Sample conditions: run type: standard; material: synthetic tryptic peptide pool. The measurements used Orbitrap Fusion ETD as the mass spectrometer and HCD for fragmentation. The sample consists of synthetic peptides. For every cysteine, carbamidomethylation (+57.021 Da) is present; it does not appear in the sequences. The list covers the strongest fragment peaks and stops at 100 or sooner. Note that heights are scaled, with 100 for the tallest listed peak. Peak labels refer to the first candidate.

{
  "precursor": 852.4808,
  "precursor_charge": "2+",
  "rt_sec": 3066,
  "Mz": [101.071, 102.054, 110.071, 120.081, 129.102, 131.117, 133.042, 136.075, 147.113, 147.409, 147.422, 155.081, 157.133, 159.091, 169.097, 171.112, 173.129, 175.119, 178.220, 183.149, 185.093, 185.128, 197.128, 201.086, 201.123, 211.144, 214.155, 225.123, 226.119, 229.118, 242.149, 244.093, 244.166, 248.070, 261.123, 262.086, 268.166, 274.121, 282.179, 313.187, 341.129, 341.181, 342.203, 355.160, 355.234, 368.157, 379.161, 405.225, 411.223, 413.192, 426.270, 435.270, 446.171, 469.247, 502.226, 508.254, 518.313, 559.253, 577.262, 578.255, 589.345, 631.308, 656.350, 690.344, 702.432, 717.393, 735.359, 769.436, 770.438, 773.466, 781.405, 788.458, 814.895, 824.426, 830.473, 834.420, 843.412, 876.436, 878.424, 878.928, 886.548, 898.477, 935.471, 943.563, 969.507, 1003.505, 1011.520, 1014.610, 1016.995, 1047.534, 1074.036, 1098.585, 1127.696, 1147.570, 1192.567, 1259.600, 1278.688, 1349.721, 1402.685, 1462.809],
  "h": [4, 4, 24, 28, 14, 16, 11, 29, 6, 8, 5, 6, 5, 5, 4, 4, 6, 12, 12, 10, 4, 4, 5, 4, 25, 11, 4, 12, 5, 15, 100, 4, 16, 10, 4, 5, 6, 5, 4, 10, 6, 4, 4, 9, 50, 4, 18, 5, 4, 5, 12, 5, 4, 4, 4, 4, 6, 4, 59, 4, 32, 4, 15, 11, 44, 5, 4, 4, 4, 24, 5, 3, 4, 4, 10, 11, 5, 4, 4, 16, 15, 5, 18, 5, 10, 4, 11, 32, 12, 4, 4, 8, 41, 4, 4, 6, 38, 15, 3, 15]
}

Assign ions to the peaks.
379.16 is y3, 577.26 is y5, 690.34 is y6, 1011.52 is y9, 1278.69 is y12, 1349.72 is y13, 1462.81 is y14, 242.15 is b2, 355.23 is b3, 426.27 is b4, 830.47 is b8, 943.56 is b9, 1014.61 is b10, 1127.70 is b11, 201.12 is y2-H2O, 559.25 is y5-H2O, 225.12 is b2-NH3, 214.16 is a2, 157.13 is LA-CO internal, 169.10 is AP internal, 171.11 is AV internal, 183.15 is LP-CO internal, 185.13 is LA internal, 211.14 is LP internal, 248.07 is CS internal, 262.09 is TC internal, 268.17 is PAV internal, 282.18 is LAP internal, 313.19 is QLA internal, 405.23 is PAVH internal, 435.27 is HLAL internal, 446.17 is PTCS internal, 518.31 is PAVHL internal, 589.35 is PAVHLA internal, 101.07 is immonium Q, 110.07 is immonium H, 133.04 is immonium C(cam)

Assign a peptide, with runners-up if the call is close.
IQLAPAVHLALPTCSL - 0.99

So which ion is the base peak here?
The peak at m/z 242.149 is b2: the first 2 residues (IQ), charge 1+.

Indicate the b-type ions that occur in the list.
b2, b3, b4, b8, b9, b10 and b11.